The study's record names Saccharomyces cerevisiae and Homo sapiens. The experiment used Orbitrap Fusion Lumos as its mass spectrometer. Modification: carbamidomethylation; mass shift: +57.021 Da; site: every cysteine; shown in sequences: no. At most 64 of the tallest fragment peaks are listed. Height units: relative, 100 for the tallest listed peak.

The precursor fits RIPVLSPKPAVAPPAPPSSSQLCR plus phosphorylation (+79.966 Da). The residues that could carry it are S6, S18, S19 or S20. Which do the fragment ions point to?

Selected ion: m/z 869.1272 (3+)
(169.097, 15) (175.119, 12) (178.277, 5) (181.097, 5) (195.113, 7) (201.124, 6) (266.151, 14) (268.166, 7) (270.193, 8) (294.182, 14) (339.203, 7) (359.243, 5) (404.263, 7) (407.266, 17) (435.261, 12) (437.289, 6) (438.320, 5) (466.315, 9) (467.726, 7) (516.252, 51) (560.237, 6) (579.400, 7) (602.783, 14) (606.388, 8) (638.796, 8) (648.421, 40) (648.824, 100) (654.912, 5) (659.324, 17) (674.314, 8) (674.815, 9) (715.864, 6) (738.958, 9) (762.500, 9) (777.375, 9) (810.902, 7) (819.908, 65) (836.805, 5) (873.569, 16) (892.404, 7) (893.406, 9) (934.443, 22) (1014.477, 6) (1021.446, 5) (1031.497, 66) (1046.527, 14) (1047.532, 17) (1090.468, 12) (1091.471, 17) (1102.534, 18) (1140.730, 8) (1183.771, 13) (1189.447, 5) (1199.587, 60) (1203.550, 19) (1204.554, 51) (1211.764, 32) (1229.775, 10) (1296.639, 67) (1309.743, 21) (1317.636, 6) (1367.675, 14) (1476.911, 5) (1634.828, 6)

The site turns out to be S6: RIPVLS[+79.9663]PKPAVAPPAPPSSSQLCR. The signal assigned to y12++ at 648.824, y9 at 1031.497 and y12 at 1296.639 is compatible with S6 and not with S18. ion(s): y12++ at 648.824, y9 at 1031.497 and y12 at 1296.639 | fits: S6 | does not fit: S19. The ion evidence from y12++ at 648.824, y9 at 1031.497 and y12 at 1296.639 matches a modified S6 and not a modification on S20.

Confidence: 99%
Explained peaks: 648.824 [y12++], 1296.639 [y12], 1031.497 [y9], 1199.587 [y11], 516.252 [y9++], 648.421 [b6-H3PO4], 1211.764 [b12-H3PO4], 934.443 [y8], 1309.743 [b12], 1102.534 [y10], 873.569 [b8-H3PO4], 169.097 [internal-PA], 1367.675 [y13], 266.151 [internal-APP], 175.119 [y1], 466.315 [b4], 738.958 [b15-H3PO4++], 606.388 [b12-H3PO4++], 1140.730 [b11-H3PO4], 270.193 [b2], 579.400 [b5], 339.203 [internal-PAVA], 268.166 [internal-PAV], 467.726 [y8++], 195.113 [internal-PP], 1634.828 [y16], 437.289 [b8-H3PO4++], 1014.477 [y9-NH3], 1476.911 [b15-H3PO4], 654.912 [b13-H3PO4++], 438.320 [a4]